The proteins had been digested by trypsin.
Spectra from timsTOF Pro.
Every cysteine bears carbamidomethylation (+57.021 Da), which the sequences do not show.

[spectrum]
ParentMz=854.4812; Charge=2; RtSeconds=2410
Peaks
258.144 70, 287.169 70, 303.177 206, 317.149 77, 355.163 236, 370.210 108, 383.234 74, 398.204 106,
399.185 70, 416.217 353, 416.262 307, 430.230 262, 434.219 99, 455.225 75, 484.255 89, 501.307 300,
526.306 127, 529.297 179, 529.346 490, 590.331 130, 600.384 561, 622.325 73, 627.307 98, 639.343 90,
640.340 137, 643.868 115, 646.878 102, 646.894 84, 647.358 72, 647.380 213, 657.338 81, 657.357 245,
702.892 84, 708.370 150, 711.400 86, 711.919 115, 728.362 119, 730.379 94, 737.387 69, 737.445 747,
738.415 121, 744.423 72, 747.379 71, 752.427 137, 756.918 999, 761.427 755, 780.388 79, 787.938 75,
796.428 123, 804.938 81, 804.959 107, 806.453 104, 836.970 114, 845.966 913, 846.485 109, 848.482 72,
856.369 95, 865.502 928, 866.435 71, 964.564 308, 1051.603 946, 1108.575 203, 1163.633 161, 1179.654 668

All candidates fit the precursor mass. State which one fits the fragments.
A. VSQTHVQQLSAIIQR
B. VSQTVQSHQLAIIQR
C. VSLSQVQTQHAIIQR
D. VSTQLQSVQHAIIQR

D - VSTQLQSVQHAIIQR. Matching b and y ions: 10 for A, 11 for B, 9 for C and 18 for D.

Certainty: very strong
Peak labels:
  303.177 y2
  416.262 y3
  529.346 y4
  600.384 y5
  737.445 y6
  865.502 y7
  964.564 y8
  1051.603 y9
  526.306 y9²⁺
  1179.654 y10
  590.331 y10²⁺
  646.878 y11²⁺
  761.427 y13²⁺
  804.938 y14²⁺
  416.217 b4
  529.297 b5
  657.357 b6
  1108.575 b10
  848.482 y7-NH3
  752.427 y13-H2O²⁺
  796.428 y14-NH3²⁺
  398.204 b4-H2O
  399.185 b4-NH3
  639.343 b6-H2O
  640.340 b6-NH3
  501.307 a5
  845.966 prec-NH3²⁺
  370.210 internal QLQ
  430.230 internal STQL